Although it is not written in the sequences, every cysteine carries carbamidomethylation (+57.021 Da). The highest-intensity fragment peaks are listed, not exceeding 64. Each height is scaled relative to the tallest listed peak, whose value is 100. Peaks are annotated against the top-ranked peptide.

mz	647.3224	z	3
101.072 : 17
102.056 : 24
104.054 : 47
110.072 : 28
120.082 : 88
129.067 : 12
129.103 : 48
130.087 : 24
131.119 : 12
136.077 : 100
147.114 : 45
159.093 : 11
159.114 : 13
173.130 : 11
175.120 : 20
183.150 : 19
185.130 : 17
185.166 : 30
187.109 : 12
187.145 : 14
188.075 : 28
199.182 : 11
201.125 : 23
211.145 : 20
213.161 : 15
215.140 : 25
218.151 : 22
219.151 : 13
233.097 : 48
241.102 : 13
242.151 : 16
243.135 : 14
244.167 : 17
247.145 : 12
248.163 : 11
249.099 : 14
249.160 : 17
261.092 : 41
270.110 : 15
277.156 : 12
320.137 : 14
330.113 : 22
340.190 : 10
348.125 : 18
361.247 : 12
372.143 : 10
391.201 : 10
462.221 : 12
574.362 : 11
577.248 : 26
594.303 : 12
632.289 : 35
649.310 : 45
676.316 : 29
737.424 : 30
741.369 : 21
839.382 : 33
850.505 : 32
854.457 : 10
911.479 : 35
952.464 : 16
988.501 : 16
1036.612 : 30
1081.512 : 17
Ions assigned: y1 +K (147.114) | y2 +A (218.151) | y4 +DE (462.221) | y5 +D (577.248) | y6 +V (676.316) | y7 +Y (839.382) | y8 +I (952.464) | y9 +E (1081.512) | b5 (649.310) | b8 +PLE (988.501) | y1-H2O (129.103) | y1-NH3 (130.087) | y2-NH3 (201.125) | b5-NH3 (632.289) | PLE internal (340.190) | imm. Q (101.072) | imm. E (102.056) | imm. M (104.054) | imm. F (120.082) | imm. Y (136.077)
Assignment: KFMQNPLEIYVDDEAK (prob. 99%)
Formula: C87H134N20O28S; Monoisotopic mass: 1938.9397 Da; Explained intensity: 46%; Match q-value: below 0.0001; Source protein: ATP-dependent RNA helicase SUB2 (SUB2, A0A1D8PKZ3)

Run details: The origin of the sample is Candida albicans. Conditions of this sample: material: isolated mitochondria; extract: FASP trypsin digest. The protease used was trypsin. Fragmentation by HCD; spectra measured on LTQ Orbitrap Elite.